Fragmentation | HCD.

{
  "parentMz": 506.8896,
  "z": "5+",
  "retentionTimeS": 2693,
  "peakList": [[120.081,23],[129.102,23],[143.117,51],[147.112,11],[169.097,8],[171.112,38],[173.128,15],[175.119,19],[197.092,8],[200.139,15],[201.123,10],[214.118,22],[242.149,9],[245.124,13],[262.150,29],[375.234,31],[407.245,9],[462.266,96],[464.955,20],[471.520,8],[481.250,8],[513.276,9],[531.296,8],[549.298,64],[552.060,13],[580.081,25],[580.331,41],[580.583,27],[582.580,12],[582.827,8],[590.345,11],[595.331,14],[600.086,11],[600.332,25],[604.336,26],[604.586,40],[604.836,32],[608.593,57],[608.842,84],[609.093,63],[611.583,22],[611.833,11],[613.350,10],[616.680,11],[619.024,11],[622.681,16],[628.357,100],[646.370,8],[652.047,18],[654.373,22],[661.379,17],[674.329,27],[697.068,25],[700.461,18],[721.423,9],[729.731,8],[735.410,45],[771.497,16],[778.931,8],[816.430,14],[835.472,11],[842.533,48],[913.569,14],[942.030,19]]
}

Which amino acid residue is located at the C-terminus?
Arginine, written R.

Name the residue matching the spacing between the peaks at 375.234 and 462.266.
The gap amounts to 87.032; the matching residue is serine (S) at residue mass 87.032.

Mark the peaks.
F immonium (120.081) | y1 (175.119) | b2-NH3 (197.092) | b2 (214.118) | y2-NH3 (245.124) | y2 (262.150) | y3 (375.234) | y4 (462.266) | y5 (549.298) | b15^3+ (590.345) | y16^3+ (616.680) | b16^3+ (628.357) | y17^3+ (654.373) | b17^3+ (661.379) | y18^3+ (697.068) | y19^3+ (735.410) | b16^2+ (942.030)

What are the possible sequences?
VNLDKLKERAQRFGLNVSSISR, probability 99%

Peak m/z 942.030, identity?
Ion b16^2+ is the peak at m/z 942.030: the first 16 residues (VNLDKLKERAQRFGLN), charge 2+.

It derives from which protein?
SAP domain-containing ribonucleoprotein (SARNP, P82979), residues 145 to 166.